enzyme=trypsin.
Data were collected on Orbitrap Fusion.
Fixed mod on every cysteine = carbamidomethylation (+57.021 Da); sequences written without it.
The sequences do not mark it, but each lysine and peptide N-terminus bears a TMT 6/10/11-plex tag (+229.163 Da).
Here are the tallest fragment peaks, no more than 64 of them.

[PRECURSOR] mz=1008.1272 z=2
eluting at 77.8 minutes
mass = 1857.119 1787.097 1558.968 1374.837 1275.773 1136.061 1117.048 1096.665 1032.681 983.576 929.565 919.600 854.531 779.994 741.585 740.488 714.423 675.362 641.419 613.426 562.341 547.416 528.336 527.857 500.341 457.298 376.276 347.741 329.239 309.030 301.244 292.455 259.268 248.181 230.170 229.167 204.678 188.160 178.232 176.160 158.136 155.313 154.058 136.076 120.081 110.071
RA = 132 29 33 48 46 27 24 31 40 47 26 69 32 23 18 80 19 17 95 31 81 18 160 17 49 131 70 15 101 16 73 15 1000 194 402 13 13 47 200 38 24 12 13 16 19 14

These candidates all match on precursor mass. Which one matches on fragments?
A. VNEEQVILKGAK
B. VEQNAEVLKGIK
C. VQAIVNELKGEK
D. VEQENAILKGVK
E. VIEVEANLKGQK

C fits best. Matched b and y ions stand at 2 for A, 2 for B, 15 for C, 2 for D and 2 for E.

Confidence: very high
Peak assignments:
| m/z | ion |
|---|---|
| 230.17 | intact tag |
| 528.34 | b3 |
| 457.30 | b2 |
| 329.24 | b1 |
| 641.42 | b4 |
| 562.34 | y3 |
| 740.49 | b5 |
| 301.24 | a1 |
| 376.28 | y1 |
| 919.60 | y4 |
| 500.34 | a3 |
| 1374.84 | y8 |
| 983.58 | b7 |
| 1275.77 | y7 |
| 1032.68 | y5 |
| 1558.97 | y10 |
| 854.53 | b6 |
| 613.43 | a4 |
| 1096.67 | b8 |